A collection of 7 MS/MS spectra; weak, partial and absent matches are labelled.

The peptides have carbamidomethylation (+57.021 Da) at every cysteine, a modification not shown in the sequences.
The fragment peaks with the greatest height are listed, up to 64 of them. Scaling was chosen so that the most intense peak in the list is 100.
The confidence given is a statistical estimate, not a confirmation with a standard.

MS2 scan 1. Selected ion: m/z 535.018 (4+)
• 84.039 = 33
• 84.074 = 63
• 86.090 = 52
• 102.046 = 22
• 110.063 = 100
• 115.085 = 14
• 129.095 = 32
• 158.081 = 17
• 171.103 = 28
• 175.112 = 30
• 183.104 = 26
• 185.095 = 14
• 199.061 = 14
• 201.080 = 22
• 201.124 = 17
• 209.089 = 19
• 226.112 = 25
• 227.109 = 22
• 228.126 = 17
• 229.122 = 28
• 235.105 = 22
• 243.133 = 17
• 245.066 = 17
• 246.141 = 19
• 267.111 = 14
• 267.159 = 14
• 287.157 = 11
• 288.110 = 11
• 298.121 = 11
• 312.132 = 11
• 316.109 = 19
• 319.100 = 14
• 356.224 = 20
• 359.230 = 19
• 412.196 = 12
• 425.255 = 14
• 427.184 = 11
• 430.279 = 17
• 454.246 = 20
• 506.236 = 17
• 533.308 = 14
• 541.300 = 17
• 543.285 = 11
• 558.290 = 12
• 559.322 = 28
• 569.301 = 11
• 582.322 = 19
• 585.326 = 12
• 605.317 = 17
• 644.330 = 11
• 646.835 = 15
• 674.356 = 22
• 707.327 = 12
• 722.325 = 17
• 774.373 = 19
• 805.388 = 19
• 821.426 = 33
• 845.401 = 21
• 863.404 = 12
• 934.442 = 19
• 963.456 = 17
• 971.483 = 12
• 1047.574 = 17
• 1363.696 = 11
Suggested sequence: KNISDSEAEVSRFDEAIAR, 0.99
Mods: none
Chemical formula: C89H145N27O34
Monoisotopic mass: 2136.0447 Da
Backbone bonds with an ion: 9 of 18
Taxon: Bacillus subtilis
Order taken from the database: K1-I3, S4-D5, S6-E7, V10-R12, A16-R19
Peak annotations: 821.43 (y(7)), 559.32 (y(5)), 674.36 (y(6)), 845.40 (b(8)), 356.22 (b(3)), 582.32 (y(10)++), 774.37 (b(7)), 430.28 (y(4)), 541.30 (y(5)-H2O), 646.84 (y(11)++), 425.26 (b(4)-H2O), 558.29 (b(5)), 1363.70 (y(12))

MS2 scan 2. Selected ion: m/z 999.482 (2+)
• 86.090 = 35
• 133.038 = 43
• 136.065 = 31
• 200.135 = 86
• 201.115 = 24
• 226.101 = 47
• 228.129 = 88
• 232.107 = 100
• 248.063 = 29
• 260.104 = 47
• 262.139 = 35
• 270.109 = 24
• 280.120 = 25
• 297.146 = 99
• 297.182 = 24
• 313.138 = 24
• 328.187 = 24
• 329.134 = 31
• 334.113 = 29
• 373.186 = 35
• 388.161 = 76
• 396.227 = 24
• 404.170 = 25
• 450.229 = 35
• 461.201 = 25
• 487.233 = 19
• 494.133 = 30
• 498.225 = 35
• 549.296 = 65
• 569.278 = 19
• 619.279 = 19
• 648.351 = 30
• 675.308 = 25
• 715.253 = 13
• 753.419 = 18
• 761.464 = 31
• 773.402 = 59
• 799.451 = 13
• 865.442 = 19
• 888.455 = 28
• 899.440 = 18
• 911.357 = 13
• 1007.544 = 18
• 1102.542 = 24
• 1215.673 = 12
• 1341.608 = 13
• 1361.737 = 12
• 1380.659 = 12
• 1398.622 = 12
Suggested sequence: NICVIGSCSMDLVVTSDK, 0.90
Mods: only the fixed ones
Chemical formula: C81H140N22O30S3
Monoisotopic mass: 1996.9268 Da
Backbone bonds with an ion: 7 of 17
Taxon: Bacillus subtilis
Order taken from the database: N1-C3, S7-L12, V14-S16, D17-K18
Peak annotations: 388.16 (b(3)), 549.30 (y(5)), 262.14 (y(2)), 648.35 (y(6)), 487.23 (b(4)), 619.28 (y(11)-NH3++), 1341.61 (y(12)), 1398.62 (y(13))

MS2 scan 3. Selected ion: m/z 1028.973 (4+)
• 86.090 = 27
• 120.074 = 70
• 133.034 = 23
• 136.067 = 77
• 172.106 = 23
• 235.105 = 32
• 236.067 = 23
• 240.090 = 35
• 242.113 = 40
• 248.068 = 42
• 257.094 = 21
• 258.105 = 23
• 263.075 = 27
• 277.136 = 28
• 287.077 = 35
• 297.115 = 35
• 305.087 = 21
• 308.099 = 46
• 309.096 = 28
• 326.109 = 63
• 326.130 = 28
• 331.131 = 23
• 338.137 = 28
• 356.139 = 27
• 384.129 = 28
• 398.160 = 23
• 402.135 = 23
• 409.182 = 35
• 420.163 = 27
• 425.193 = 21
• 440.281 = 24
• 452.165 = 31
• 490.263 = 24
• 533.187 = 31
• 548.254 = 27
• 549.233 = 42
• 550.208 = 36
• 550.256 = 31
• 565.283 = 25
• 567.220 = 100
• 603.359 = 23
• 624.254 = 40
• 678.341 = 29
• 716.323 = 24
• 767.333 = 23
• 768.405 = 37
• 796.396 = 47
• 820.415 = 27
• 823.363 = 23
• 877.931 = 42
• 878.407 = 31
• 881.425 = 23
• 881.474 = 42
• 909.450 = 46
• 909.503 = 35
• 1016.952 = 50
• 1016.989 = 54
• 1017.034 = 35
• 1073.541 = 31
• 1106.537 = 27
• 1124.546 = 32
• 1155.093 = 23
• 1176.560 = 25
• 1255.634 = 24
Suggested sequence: YDDRFVIPSSHREEVSDLYAEQGSCGLSFSGGPGSCF, 0.60
Peak annotations: 567.22 (y(5)), 1016.99 (b(17)++), 909.45 (b(7)), 624.25 (y(6)), 452.17 (y(4)-H2O)

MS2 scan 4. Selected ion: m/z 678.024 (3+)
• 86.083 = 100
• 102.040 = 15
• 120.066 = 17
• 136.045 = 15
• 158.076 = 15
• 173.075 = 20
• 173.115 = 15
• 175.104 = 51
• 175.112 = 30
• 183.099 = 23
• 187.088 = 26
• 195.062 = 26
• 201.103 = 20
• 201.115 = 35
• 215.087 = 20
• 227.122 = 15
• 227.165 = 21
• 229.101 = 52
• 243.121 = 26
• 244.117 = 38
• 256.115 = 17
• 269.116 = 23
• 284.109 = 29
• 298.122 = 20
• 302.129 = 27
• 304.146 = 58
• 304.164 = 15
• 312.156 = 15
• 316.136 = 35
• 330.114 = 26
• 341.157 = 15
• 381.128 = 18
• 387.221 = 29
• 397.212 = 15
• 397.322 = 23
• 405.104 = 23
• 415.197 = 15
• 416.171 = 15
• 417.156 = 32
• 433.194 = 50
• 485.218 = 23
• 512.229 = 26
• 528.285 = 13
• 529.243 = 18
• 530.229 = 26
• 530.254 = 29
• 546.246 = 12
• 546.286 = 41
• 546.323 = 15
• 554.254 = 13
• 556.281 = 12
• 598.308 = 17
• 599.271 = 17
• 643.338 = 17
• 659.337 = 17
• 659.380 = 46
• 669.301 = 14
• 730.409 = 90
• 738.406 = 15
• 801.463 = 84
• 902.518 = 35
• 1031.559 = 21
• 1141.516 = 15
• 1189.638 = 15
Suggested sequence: LSDVDLLSSAETAALLEER, 0.90
Mods: none
Chemical formula: C86H146N22O34
Monoisotopic mass: 2031.0372 Da
Backbone bonds with an ion: 10 of 18
Taxon: Bacillus subtilis
Order taken from the database: L1-D5, L7-S8, S9-A10, L16-E17, E18-R19
Peak annotations: 730.41 (y(6)), 801.46 (y(7)), 659.38 (y(5)), 546.29 (y(4)), 902.52 (y(8)), 530.25 (b(5)), 512.23 (b(5)-H2O), 1031.56 (y(9)), 643.34 (b(6)), 397.21 (b(4)-H2O), 415.20 (y(3)-H2O), 304.16 (y(2)), 416.17 (y(3)-NH3), 738.41 (b(7)-H2O), 1189.64 (y(11)), 528.29 (y(4)-H2O)

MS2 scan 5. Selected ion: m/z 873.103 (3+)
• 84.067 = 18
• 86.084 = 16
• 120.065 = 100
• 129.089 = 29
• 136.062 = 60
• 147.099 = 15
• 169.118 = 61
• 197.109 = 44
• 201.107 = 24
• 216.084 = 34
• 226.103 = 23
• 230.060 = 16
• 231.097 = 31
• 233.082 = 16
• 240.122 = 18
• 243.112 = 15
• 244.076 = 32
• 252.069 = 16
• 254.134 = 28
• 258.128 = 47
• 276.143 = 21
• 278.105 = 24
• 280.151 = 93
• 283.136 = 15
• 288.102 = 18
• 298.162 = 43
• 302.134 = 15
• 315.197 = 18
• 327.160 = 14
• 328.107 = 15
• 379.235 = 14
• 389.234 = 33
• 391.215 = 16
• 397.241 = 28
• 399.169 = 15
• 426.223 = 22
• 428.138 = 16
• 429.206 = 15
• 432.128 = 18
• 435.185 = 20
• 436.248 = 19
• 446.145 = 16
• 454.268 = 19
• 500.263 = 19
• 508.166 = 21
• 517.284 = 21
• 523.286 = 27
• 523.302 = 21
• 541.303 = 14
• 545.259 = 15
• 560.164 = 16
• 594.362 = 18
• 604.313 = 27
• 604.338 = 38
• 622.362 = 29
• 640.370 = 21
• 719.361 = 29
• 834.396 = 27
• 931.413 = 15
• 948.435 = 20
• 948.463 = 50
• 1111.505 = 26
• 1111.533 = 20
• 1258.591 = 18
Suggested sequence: GVPVTVGSVFTADQFYNDDSQIEK via the M+1 peak, 0.90
Mods: none
Chemical formula: C116H174N28O41
Monoisotopic mass: 2615.2391 Da
Backbone bonds with an ion: 8 of 23
Order taken from the database: G1-T5, V6-Q14, S20-Q21, I22-K24
Peak annotations: 604.34 (y(5)), 389.23 (y(3)), 719.36 (y(6)), 834.40 (y(7)), 1111.51 (y(9)), 948.44 (y(8)), 500.26 (y(4)-NH3), 436.25 (b(5)-H2O), 454.27 (b(5)), 1258.59 (y(10)), 931.41 (y(8)-NH3)

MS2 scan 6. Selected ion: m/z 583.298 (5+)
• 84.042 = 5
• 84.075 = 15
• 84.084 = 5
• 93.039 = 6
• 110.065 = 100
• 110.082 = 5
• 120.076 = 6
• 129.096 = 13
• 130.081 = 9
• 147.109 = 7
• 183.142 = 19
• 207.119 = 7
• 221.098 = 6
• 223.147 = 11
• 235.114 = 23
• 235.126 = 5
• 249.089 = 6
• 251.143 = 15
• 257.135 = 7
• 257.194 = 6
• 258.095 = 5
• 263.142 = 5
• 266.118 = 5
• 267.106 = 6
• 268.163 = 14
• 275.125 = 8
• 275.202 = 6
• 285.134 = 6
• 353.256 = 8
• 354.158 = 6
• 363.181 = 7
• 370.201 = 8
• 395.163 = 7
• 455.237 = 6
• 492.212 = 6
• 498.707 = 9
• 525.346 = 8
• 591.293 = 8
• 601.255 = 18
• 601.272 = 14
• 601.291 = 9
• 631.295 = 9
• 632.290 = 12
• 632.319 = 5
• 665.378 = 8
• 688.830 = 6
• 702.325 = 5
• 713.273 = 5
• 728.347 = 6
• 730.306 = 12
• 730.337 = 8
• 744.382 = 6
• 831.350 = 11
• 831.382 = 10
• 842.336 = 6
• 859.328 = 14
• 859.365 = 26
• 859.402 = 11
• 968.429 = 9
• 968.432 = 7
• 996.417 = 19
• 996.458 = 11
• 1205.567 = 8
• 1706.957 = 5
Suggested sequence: NNRTDEEHPLGIFHPHQEVHHIKK, 0.90
Mods: none
Chemical formula: C128H194N42O37
Monoisotopic mass: 2911.4590 Da
Backbone bonds with an ion: 8 of 23
Taxon: Bacillus subtilis
Order taken from the database: N1-D5, P9-L10, F13-H20, H21-K24
Peak annotations: 859.37 (b(7)), 235.11 (b(4)-NH3++), 996.42 (b(8)), 601.27 (b(5)), 632.29 (b(11)++), 730.31 (b(6)), 498.71 (b(8)++), 525.35 (y(4)), 591.29 (int. PHQEV), 665.38 (int. PLGIFH), 688.83 (b(12)++), 842.34 (b(7)-NH3), 728.35 (int. PHQEVH), 1706.96 (y(14)), 713.27 (b(6)-NH3)

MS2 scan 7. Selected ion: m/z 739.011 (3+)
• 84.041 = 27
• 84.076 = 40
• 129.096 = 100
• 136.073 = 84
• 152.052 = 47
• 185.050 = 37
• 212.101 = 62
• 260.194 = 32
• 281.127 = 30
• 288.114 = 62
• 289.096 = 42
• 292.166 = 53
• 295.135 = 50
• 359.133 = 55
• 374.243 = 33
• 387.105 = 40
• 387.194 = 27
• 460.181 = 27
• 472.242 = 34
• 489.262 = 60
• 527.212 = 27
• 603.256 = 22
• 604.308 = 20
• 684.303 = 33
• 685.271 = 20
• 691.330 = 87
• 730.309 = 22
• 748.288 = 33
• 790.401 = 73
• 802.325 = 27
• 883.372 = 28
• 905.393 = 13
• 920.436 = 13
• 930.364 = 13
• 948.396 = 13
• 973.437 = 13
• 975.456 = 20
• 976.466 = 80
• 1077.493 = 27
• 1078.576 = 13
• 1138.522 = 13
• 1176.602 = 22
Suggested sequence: YKPNM(+15.99)TCQVTGEVSDDNLK, 0.90
Mods: oxidation on M5
Chemical formula: C91H147N25O35S2
Monoisotopic mass: 2213.9933 Da
Backbone bonds with an ion: 10 of 18
Taxon: Bacillus subtilis
Order taken from the database: Y1-K2, P3-Q8, G11-E12, L18-K19
Peak annotations: 691.33 (y(6)), 136.07 (immonium Y), 976.47 (y(9)), 790.40 (y(7)), 489.26 (y(4)), 292.17 (b(2)), 472.24 (y(4)-NH3), 374.24 (y(3)), 260.19 (y(2)), 387.19 (y(7)-NH3++), 1077.49 (y(10)), 1176.60 (y(11)), 604.31 (y(5)), 905.39 (y(16)-NH3++), 1138.52 (b(9))

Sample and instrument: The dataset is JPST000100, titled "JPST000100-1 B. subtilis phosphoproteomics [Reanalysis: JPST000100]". The sample is from Bacillus subtilis. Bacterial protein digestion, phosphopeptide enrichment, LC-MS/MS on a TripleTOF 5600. Peptides were produced with trypsin as the protease. Instrument | TripleTOF 5600.